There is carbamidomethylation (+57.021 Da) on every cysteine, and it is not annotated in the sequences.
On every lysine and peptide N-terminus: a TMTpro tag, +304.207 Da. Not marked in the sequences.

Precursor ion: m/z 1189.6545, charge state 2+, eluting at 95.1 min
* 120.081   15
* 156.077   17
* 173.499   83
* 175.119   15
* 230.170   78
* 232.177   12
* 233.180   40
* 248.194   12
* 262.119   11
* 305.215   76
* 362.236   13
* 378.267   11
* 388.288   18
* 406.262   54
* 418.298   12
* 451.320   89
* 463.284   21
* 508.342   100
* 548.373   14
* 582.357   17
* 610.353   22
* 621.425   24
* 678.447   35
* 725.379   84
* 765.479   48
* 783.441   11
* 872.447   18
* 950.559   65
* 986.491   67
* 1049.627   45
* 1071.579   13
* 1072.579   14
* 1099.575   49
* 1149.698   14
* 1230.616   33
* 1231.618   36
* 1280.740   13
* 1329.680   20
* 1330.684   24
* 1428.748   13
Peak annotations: 451.320 is y1 | 508.342 is y2 | 621.425 is y3 | 678.447 is y4 | 765.479 is y5 | 950.559 is y7 | 1049.627 is y8 | 406.262 is b1 | 463.284 is b2 | 610.353 is b3 | 725.379 is b4 | 872.447 is b5 | 986.491 is b6 | 1099.575 is b7 | 1230.616 is b8 | 1329.680 is b9 | 1428.748 is b10 | 378.267 is a1 | 582.357 is a3 | 1071.579 is a7 | 262.119 is int(FN) | 120.081 is imm F | 305.215 is cleaved tag | 1072.579 is a7 13C | 1231.618 is b8 13C | 1330.684 is b9 13C
Sequences that fit: {"TGFDFNIMVVGQSGLGK": "99%"}
Formula: C95[13C]14H174N22[15N]4O30S; Neutral mass: 2377.294 Da

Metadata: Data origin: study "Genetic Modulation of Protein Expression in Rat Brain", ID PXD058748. Biological source: Rattus norvegicus. Experimental condition: material: whole brain. The proteins underwent trypsin digestion. Fragment spectra were generated by HCD and measured on Orbitrap Fusion.